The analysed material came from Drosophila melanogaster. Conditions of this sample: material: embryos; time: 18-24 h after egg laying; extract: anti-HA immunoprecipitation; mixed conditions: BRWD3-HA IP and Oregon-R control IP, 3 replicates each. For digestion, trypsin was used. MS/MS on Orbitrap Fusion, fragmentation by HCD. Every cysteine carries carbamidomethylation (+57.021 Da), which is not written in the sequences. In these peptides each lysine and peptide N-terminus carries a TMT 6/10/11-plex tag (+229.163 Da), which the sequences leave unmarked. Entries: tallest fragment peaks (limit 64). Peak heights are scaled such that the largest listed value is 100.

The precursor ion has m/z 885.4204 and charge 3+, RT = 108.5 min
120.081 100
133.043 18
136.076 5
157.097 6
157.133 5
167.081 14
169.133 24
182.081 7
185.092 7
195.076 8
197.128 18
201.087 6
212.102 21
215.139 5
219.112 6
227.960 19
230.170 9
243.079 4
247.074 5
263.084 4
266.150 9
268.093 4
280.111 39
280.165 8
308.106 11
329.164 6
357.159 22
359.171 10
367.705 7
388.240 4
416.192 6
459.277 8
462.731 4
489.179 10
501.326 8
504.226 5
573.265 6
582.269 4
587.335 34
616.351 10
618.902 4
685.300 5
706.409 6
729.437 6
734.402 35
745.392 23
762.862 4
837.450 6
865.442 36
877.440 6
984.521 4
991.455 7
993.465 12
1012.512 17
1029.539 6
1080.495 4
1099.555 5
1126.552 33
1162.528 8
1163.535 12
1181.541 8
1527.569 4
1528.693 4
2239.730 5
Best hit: ASAQFMFNPNFGMPSIPVCFY
Probability: 0.99
Not ruled out: none
Calculated mass: 2653.2370 Da
Explained intensity: 50%
Protein: Serine protease ndl (ndl, P98159)
Protein positions: 719-739
Species: Drosophila melanogaster
Termini: one end was not made by the enzyme
Order not shown by the fragments: A1-S2, P9-I16, P17-V18, C19-F20
Assigned peaks: 182.081 is y1, 489.179 is y3, 685.300 is y5, 1528.693 is y13, 388.240 is b2, 459.277 is b3, 587.335 is b4, 734.402 is b5, 865.442 is b6, 1012.512 is b7, 1126.552 is b8, 706.409 is a5, 837.450 is a6, 984.521 is a7, 357.159 is internal PVC, 359.171 is internal FNP, 416.192 is internal PNFG, 504.226 is internal PVCF, 120.081 is imm F, 133.043 is imm C(cam), 136.076 is imm Y, 230.170 is tag ion